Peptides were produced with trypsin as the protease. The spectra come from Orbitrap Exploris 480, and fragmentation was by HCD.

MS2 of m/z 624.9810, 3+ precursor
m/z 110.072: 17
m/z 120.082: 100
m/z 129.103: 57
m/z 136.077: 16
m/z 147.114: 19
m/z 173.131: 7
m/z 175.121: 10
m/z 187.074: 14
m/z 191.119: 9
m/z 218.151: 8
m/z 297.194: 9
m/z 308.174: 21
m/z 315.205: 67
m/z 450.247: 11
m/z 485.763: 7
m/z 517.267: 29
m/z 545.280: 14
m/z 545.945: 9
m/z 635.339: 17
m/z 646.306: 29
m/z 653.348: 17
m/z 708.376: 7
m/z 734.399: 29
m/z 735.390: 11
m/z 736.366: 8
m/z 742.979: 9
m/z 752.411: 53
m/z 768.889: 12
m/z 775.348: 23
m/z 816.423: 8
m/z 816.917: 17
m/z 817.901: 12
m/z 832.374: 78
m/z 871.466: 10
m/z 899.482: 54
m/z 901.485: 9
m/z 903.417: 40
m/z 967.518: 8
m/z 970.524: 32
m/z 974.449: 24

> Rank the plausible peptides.
AVHPFTVFAAGEESDPAK (99%)

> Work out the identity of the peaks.
imm. F 120.08
y8 832.37
y3 315.21
y1-H2O 129.10
b8 899.48
b7 752.41
y9 903.42
b9 970.52
y5 517.27
y6 646.31
b7-H2O 734.40
y10 974.45
y7 775.35
b3 308.17
y1 147.11
imm. H 110.07
b6-H2O 635.34
b6 653.35
internal GE 187.07
b8^2+ 450.25
y3-H2O 297.19
y2 218.15
b9^2+ 485.76

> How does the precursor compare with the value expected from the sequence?
The error is +8.4 ppm, given a calculated m/z of 624.9757.

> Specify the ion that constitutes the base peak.
The peak at m/z 120.082 is imm. F: the immonium ion of phenylalanine.

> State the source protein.
Sigma-54-dependent Fis family transcriptional regulator (C3Y92_01215, A0A4P6HFK0, Solidesulfovibrio carbinolicus), residues 238 to 255.